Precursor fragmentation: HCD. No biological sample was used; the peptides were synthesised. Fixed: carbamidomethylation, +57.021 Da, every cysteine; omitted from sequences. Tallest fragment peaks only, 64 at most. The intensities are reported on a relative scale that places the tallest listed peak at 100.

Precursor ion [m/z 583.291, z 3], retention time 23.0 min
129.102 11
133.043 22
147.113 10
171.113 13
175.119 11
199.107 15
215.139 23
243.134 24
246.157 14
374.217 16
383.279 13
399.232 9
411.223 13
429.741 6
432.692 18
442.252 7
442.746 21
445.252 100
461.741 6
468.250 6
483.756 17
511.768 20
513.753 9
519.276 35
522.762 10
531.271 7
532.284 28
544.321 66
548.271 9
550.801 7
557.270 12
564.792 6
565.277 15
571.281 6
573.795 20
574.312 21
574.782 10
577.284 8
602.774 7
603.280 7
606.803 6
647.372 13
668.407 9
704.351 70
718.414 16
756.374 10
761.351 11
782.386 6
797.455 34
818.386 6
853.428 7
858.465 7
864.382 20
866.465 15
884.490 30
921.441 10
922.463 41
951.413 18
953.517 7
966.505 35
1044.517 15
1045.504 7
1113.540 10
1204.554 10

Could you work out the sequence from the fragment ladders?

The precursor's neutral mass is 1746.851 Da, given m/z 583.291 and charge 3+.

Here is the y series, read from the C-terminus and starting from water plus a proton (19.018):
y1 175.119: +156.101 = R
y2 246.157: +71.038 = A
y3 374.217: +128.060 = Q
y4 445.252: +71.035 = A
y5 544.321: +99.069 = V
y6 704.351: +160.030 = C(+57.02)
y7 864.382: +160.031 = C(+57.02)
y8 951.413: +87.031 = S
Interval from the last y ion to the full peptide (MH+): 796.45 = a gap of unknown composition

In the b series, reading runs from the N-terminus and begins at a proton (1.007):
b? 383.279: +382.272 = a gap of unknown composition
b? 668.407: +285.128 = possibly E + R, or V + W
b? 797.455: +129.048 = E
b? 884.490: +87.035 = S
b? 1044.517: +160.027 = C(+57.02)
b? 1204.554: +160.037 = C(+57.02)

Combined: {382.272}{285.128}ESCCVAQAR. These steps give only the mass of each gap.

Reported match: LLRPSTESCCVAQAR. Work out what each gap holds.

LLR accounts for the 382.272 gap (calc. 382.269).
PST accounts for the 285.128 gap (calc. 285.132).
Whole peptide: calculated 1746.851 Da, measured 1746.851.

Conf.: almost certain
Fragment ions:
133.043,imm C(cam)
171.113,internal VA
175.119,y1
246.157,y2
374.217,y3
383.279,b3
399.232,b7(2+)
432.692,y7(2+)
442.746,b8(2+)
445.252,y4
513.753,b9-H2O(2+)
522.762,b9(2+)
544.321,y5
577.284,p-H2O(3+)
602.774,b10(2+)
603.280,b10(2+) isotope
668.407,b6
704.351,y6
761.351,y13(2+)
797.455,b7
864.382,y7
866.465,b8-H2O
884.490,b8
951.413,y8
1044.517,b9
1204.554,b10